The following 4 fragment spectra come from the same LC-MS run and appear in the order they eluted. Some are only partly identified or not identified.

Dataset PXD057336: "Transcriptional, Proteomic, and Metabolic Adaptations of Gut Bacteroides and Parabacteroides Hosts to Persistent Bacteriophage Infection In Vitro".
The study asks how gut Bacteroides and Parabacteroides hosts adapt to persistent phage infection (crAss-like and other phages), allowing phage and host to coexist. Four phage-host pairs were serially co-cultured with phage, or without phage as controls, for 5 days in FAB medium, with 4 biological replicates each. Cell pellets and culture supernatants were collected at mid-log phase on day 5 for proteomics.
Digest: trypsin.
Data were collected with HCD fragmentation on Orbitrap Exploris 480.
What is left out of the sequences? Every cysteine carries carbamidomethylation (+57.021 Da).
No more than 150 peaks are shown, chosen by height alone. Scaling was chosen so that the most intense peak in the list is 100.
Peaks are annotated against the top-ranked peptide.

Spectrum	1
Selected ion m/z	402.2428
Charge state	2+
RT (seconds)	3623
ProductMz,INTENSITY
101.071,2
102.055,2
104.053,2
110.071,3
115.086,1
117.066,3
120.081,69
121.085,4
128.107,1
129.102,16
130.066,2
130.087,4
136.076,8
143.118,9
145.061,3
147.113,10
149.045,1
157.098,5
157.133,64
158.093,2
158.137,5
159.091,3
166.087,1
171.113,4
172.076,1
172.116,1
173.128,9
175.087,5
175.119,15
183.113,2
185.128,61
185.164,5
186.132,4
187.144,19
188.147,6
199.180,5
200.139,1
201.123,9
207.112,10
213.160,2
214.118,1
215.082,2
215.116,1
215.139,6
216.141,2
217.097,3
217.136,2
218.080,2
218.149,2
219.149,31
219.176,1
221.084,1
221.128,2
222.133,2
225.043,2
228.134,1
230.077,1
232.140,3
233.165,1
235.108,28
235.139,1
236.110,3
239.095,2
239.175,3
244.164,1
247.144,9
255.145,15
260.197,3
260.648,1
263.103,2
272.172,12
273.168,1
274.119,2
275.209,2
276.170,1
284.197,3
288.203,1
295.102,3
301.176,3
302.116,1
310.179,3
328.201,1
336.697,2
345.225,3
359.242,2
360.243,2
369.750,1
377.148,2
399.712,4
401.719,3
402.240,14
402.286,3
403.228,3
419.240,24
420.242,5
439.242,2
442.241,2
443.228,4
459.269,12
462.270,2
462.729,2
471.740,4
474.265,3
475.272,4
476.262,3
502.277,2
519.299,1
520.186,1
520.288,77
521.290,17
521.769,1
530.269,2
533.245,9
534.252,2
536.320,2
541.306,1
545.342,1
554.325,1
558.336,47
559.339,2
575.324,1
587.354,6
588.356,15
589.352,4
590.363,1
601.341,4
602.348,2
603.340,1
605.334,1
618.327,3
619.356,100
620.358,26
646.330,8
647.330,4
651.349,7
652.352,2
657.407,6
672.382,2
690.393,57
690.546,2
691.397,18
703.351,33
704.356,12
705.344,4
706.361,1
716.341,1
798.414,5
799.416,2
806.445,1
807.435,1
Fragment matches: y1 +R at 175.119, y2 +P at 272.172, y3 +F at 419.240, y4 +T at 520.288, y4^2 at 260.648, y5 +V at 619.356, y5^2 at 310.179, y6 +A at 690.393, b2 +LA at 185.128, b3 +V at 284.197, y1-17 at 158.093, y2-17 at 255.145, y4-18 at 502.277, y5-18 at 601.341, y5-18^2 at 301.176, y6-18 at 672.382, y6-18^2 at 336.697, a2 at 157.133, precursor^2 at 402.240, int(AV-28) at 143.118, int(AV) at 171.113, int(VT-28) at 173.128, int(VT-18) at 183.113, int(VT) at 201.123, Imm-F at 120.081, Imm-F M+1 at 121.085, a2 M+1 at 158.137, b2 M+1 at 186.132, y3 M+1 at 420.242, y4 M+1 at 521.290, y5-18 M+1 at 602.348, y5 M+1 at 620.358, y6 M+1 at 691.397
Best candidate: LAVTFPR - probable, 95%
Probably mixed in: FVVNIGR, 2+, precursor 402.74. Ions: y2 at 232.140, b2 at 247.144, y3 at 345.225, y4 at 459.269, y5 at 558.336, y6 at 657.407

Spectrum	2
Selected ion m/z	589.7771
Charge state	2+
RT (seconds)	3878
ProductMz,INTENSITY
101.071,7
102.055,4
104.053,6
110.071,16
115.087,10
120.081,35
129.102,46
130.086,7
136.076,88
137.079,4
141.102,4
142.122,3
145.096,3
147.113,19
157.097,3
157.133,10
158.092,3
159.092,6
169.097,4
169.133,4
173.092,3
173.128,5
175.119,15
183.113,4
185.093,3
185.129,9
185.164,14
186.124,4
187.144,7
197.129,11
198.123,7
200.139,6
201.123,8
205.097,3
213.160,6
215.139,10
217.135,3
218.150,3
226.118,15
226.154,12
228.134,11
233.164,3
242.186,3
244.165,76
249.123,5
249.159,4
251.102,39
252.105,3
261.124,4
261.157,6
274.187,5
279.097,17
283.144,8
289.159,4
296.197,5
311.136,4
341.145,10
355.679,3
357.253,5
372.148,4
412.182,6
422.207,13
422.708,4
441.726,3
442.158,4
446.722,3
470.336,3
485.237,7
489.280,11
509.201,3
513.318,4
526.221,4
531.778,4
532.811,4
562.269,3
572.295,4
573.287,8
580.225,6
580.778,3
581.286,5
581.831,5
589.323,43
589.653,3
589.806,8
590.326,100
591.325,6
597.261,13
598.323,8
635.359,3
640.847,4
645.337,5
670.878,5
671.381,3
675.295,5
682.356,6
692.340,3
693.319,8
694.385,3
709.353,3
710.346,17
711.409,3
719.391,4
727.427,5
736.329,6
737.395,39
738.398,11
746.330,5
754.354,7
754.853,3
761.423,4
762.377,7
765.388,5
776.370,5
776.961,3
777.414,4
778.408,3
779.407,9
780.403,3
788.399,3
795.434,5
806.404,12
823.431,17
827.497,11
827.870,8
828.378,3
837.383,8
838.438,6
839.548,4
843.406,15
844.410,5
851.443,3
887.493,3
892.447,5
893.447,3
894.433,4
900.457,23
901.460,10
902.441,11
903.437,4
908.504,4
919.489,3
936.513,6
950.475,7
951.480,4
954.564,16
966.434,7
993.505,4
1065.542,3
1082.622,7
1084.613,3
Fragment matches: y1 +R at 175.119, y2 +N at 289.159, y4 +TV at 489.280, y6 +FT at 737.395, y7 +Y at 900.457, b2 +DY at 279.097, b3 +Y at 442.158, y1-17 at 158.092, y6-18 at 719.391, y7-18^2 at 441.726, a2 at 251.102, precursor-18^2 at 580.778, Imm-F at 120.081, Imm-Y at 136.076, Imm-Y M+1 at 137.079, a2 M+1 at 252.105, y6 M+1 at 738.398, y7 M+1 at 901.460
Best candidate: DYYFTTVNR - uncertain, 60%

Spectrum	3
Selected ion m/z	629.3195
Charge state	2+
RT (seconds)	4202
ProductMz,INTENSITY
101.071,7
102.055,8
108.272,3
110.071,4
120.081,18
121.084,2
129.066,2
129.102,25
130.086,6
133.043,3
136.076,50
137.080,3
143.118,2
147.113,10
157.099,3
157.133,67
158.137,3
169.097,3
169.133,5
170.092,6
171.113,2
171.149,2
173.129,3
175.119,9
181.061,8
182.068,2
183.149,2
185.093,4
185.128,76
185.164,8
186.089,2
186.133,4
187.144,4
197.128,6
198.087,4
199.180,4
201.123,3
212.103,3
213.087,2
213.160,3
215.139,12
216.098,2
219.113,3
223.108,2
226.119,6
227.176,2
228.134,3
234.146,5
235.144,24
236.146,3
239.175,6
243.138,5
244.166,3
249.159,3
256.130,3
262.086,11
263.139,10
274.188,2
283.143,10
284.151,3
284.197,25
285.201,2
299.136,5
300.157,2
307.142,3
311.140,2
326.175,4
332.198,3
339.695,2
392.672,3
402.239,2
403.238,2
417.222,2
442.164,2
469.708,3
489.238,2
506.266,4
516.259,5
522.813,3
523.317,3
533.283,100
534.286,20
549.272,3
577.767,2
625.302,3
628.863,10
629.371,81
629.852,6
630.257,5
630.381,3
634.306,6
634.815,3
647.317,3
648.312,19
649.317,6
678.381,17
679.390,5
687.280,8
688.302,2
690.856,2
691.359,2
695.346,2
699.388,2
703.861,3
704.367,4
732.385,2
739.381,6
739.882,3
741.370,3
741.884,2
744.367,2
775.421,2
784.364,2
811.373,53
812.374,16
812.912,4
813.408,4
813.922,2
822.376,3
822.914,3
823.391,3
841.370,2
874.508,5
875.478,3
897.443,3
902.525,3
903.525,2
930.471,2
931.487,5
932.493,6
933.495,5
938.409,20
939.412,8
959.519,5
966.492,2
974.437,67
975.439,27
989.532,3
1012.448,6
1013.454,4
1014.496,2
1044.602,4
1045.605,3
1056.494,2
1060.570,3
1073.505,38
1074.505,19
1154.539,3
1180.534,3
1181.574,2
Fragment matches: y1 +R at 175.119, y4 +PNF at 533.283, y5 +D at 648.312, y6 +Y at 811.373, y7 +Y at 974.437, y8 +V at 1073.505, b2 +AI at 185.128, b3 +V at 284.197, y4-17 at 516.259, a2 at 157.133, int(DP-28) at 185.093, int(IV-28) at 185.164, int(PN) at 212.103, int(DP) at 213.087, int(IV) at 213.160, int(VY-28) at 235.144, int(VY) at 263.139, int(YYD) at 442.164, Imm-F at 120.081, Imm-Y at 136.076, Imm-F M+1 at 121.084, Imm-Y M+1 at 137.080, a2 M+1 at 158.137, b2 M+1 at 186.133, int(VY-28) M+1 at 236.146, b3 M+1 at 285.201, y4 M+1 at 534.286, y5 M+1 at 649.317, y6 M+1 at 812.374, y7 M+1 at 975.439, y8 M+1 at 1074.505
Best candidate: AIVYYDPNFR - probable, 90%
Probably mixed in: NQSHGYPIDPVPFTSVK, 3+, precursor 629.32. Ions: y1 at 147.113, y6 at 678.381, b6 at 687.280, y8 at 874.508, y9 at 989.532, b9 at 1012.448

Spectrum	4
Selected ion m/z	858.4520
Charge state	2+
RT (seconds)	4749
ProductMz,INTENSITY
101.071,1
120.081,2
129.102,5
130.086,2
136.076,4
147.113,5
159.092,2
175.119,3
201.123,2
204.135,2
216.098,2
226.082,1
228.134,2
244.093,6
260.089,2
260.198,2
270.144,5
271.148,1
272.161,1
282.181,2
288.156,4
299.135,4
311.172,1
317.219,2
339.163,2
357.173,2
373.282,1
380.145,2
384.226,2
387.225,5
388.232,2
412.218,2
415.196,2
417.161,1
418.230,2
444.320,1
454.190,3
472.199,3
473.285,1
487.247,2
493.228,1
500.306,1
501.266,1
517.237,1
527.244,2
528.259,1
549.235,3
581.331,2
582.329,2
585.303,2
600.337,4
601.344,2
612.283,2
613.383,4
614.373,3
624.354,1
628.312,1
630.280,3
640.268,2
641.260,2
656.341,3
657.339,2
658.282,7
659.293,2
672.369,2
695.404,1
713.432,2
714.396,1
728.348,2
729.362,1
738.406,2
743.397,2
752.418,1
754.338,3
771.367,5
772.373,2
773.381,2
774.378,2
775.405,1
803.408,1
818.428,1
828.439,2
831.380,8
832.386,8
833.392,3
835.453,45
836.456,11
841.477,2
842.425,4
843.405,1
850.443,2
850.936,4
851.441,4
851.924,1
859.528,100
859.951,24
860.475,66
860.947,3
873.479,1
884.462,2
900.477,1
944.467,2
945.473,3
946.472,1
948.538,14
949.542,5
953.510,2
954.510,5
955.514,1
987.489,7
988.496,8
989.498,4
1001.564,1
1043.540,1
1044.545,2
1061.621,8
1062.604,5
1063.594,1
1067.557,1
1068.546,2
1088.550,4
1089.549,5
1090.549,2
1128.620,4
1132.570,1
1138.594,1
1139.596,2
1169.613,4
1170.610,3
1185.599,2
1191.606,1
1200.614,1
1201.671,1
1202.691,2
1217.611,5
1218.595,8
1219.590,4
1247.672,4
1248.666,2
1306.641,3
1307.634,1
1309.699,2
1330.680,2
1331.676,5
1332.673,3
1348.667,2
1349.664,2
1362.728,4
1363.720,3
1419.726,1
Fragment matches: no assignments
Best candidate: no reliable match